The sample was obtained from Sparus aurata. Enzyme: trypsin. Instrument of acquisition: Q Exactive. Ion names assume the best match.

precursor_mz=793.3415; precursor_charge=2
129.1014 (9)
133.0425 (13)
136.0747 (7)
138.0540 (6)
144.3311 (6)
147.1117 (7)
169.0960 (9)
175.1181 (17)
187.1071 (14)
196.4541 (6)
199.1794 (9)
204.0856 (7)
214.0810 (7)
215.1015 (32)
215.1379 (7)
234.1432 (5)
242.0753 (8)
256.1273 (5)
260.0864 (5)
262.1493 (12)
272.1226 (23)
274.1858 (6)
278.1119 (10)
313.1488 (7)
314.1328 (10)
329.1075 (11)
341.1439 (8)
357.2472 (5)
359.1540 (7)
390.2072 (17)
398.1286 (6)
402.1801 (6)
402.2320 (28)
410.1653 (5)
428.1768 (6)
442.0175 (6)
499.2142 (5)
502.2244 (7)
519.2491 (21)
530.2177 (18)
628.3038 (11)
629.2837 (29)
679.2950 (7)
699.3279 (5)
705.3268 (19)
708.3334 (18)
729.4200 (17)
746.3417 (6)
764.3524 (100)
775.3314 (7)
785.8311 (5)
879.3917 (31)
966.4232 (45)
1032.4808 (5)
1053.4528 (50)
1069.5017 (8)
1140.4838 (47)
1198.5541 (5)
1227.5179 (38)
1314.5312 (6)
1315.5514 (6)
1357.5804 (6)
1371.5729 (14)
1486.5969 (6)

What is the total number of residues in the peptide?
Peptide length = 15 residues.

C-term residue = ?
Arginine [R].

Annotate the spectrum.
175.12 = y1 +R; 262.15 = y2 +S; 390.21 = y3 +Q; 519.25 = y4 +E; 705.33 = y5 +W; 879.39 = y7 +SS; 966.42 = y8 +S; 1053.45 = y9 +S; 1140.48 = y10 +S; 1227.52 = y11 +S; 1371.57 = y13 +GS; 1486.60 = y14 +D; 215.10 = b2 +VD; 272.12 = b3 +G; 359.15 = b4 +S; 502.22 = y4-17; 775.33 = y6-17; 341.14 = b4-18; 428.18 = b5-18; 187.11 = a2; 242.08 = int DGS-18; 260.09 = int DGS

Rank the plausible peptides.
VDGSSSSSSSWEQSR, 0.99

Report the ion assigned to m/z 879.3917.
The m/z 879.3917 peak is y7, meaning the last 7 residues (SSWEQSR), charge 1+.